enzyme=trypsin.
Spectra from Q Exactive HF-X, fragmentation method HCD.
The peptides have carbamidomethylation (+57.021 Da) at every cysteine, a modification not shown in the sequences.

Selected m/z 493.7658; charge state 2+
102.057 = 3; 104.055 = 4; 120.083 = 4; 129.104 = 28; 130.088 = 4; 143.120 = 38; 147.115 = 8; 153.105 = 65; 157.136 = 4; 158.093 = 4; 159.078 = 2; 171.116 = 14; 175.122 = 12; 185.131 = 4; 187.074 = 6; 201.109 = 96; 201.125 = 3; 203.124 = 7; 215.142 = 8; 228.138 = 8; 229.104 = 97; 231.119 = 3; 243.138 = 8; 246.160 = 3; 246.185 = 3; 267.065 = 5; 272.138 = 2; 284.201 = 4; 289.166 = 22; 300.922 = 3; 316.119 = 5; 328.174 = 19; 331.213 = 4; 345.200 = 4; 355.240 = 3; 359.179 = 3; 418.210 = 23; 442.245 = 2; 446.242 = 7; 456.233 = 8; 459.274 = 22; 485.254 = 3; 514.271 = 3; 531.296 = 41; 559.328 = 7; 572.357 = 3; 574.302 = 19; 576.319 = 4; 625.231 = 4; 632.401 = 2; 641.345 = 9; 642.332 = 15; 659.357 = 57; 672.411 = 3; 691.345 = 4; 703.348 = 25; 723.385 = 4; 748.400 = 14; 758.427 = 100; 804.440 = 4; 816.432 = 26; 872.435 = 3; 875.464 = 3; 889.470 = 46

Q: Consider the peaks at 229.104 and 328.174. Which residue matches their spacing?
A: Gap: 99.070 | Match: valine (V) | Residue mass: 99.068

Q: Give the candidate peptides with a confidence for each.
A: PMVQLEGGR (firm, 99%)

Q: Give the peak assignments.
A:
E immonium: 102.057
M immonium: 104.055
y1-NH3: 158.093
int(EG-CO): 159.078
y1: 175.122
int(EG): 187.074
a2: 201.109
int(MV-CO): 203.124
int(LE-CO): 215.142
int(VQ): 228.138
b2: 229.104
int(MV): 231.119
int(LE): 243.138
y3-NH3: 272.138
y3: 289.166
b3: 328.174
int(MVQ): 359.179
y4: 418.210
b4: 456.233
p-NH3++: 485.254
y5-NH3: 514.271
y5: 531.296
y6-H2O: 641.345
y6-NH3: 642.332
y6: 659.357
y7: 758.427
y8-NH3: 872.435
y8: 889.470

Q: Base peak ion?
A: What appears at m/z 758.427 is y7, namely the last 7 residues (VQLEGGR), charge 1+.

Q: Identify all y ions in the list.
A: y1, y3, y4, y5, y6, y7 and y8.

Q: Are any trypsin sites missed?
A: No, none.